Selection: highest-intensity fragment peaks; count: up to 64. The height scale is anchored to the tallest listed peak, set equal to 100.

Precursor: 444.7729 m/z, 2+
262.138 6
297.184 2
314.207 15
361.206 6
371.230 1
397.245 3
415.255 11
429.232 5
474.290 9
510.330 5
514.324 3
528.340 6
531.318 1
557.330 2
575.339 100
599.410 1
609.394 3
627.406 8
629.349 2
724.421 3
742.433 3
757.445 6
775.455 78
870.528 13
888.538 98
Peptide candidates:
- LK(lac)TLVDK [likely, 75%]
- other [long shot, 25%]
Assignments:
* 262.138 = y2
* 297.184 = b2-NH3
* 314.207 = b2
* 361.206 = y3
* 397.245 = b3-H2O
* 415.255 = b3
* 429.232 = internal TLVD
* 474.290 = y4
* 510.330 = b4-H2O
* 514.324 = internal K(lac)TLV
* 528.340 = b4
* 557.330 = y5-H2O
* 575.339 = y5
* 599.410 = a5
* 609.394 = b5-H2O
* 627.406 = b5
* 724.421 = b6-H2O
* 742.433 = b6
* 757.445 = y6-H2O
* 775.455 = y6
* 888.538 = parent

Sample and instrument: This sample is of Mus musculus origin. Experimental condition: material: kidney. The proteins were cleaved with trypsin. The peptides were measured on timsTOF Pro. Multiply charged fragments may be listed at their singly charged m/z, since the data were charge-deconvoluted.